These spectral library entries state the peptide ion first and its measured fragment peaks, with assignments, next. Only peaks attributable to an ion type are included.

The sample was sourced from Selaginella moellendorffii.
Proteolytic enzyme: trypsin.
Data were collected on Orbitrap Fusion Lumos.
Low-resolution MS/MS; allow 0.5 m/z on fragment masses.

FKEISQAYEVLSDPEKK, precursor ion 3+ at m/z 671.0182
(605.31, 0.096) b5
(868.83, 1.000) b15++ or y15++
Probability: 0.98

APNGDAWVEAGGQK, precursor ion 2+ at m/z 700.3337
(589.41, 0.152) y6
(664.87, 0.454) y13++
(688.48, 0.505) y7
(689.45, 0.197) y7 isotope
(691.38, 0.439) parent-H2O++
(692.29, 0.737) parent-NH3++
(874.55, 0.147) y8
(945.68, 1.000) y9
(946.77, 0.178) y9 isotope
(1060.72, 0.143) y10
(1061.74, 0.068) y10 isotope
(1231.88, 0.085) y12
Probability: 0.99

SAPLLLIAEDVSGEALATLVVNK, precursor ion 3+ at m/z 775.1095
(673.61, 0.789) y6
(698.71, 0.519) b14++
(708.66, 0.947) y14++ or b7
(733.87, 0.371) b15++
(744.60, 0.417) y7
(808.65, 0.436) y16++
(826.16, 0.369) b17++
(864.94, 0.233) y17++
(924.29, 1.000) b19-H2O++
(928.78, 0.352) y9
(933.27, 0.231) b19++
(982.67, 0.343) b20++
Probability: 0.99

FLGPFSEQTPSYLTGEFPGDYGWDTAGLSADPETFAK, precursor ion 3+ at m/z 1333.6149
(692.62, 0.544) y6
(693.59, 0.197) y6 isotope
(807.63, 0.345) y7
(808.74, 0.130) y7 isotope
(878.68, 0.262) y8
(879.68, 0.111) y8 isotope
(906.80, 0.093) b8
(965.73, 1.000) y9
(966.70, 0.624) y9 isotope
(1007.74, 0.362) b9
(1008.73, 0.254) b9 isotope
(1078.84, 0.122) y10
(1079.82, 0.080) y10 isotope
(1135.86, 0.692) y11
(1136.85, 0.388) y11 isotope
(1187.98, 0.169) y22++
(1206.96, 0.181) y12
(1307.90, 0.159) y13
(1308.95, 0.145) y13 isotope
(1354.95, 0.163) b12
(1355.95, 0.116) b12 isotope
(1423.01, 0.258) y14
(1424.11, 0.351) b26-H2O++
(1468.04, 0.289) b13
(1469.03, 0.240) b13 isotope
(1551.02, 0.080) b14-H2O
(1569.08, 0.315) b14
(1570.05, 0.218) b14 isotope
(1666.09, 0.173) y16
(1667.14, 0.153) y16 isotope
(1738.15, 0.090) b16-NH3
(1755.18, 0.586) b16
(1756.15, 0.660) b16 isotope
(1902.24, 0.640) b17
(1903.19, 0.894) b17 isotope
Probability: 0.99